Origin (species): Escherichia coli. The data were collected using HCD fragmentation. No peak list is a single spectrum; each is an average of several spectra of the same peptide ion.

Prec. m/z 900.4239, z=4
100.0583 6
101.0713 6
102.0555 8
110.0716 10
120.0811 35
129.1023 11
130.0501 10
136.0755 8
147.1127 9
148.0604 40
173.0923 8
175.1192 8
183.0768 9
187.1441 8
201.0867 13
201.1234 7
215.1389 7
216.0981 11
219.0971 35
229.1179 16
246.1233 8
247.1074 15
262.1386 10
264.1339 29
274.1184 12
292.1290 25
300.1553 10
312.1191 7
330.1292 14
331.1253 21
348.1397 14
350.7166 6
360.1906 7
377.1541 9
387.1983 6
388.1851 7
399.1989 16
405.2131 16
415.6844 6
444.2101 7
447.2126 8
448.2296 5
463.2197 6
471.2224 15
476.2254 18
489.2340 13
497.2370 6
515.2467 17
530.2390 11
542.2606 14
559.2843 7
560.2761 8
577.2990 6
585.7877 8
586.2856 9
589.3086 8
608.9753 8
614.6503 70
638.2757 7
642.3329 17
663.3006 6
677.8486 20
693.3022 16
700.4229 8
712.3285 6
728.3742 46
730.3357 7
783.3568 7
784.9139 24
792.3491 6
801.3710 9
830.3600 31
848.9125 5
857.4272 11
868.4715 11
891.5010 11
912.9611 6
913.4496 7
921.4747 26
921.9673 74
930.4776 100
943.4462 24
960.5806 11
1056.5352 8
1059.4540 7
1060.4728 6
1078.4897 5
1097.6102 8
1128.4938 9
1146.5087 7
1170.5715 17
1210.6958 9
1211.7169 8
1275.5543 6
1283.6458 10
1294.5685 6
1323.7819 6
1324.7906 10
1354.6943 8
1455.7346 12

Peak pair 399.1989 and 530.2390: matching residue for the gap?
Gap of 131.0401 observed, consistent with residue mass 131.0405 for methionine (M).

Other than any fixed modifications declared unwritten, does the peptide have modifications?
Yes. Mods: oxidation on M1, oxidation on M4 and oxidation on M8.

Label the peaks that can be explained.
y1 = 147.1127 | y2 = 262.1386 | y3 = 399.1989 | y4 = 530.2390 | y5 = 693.3022 | y6 = 830.3600 | y6++ = 415.6844 | y7 = 943.4462 | y8 = 1056.5352 | y9 = 1170.5715 | y9++ = 585.7877 | y10 = 1283.6458 | y10++ = 642.3329 | y11 = 1354.6943 | y11++ = 677.8486 | y12 = 1455.7346 | y12++ = 728.3742 | y13++ = 784.9139 | y15++ = 930.4776 | y1-H2O = 129.1023 | y7-H2O++ = 463.2197 | y15-H2O++ = 921.4747 | y15-NH3++ = 921.9673 | int. TA = 173.0923 | int. IT-CO = 187.1441 | int. IT = 215.1389 | int. QY-CO = 264.1339 | int. QY = 292.1290 | int. QYI = 405.2131 | Q immonium = 101.0713 | E immonium = 102.0555 | H immonium = 110.0716 | F immonium = 120.0811 | Y immonium = 136.0755 | y9++ isotope = 586.2856

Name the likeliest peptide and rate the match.
1) M[Oxidation]ERM[Oxidation]DHFM[Oxidation]DWLAKQYITALNIIHYMHDK (very likely, 95%)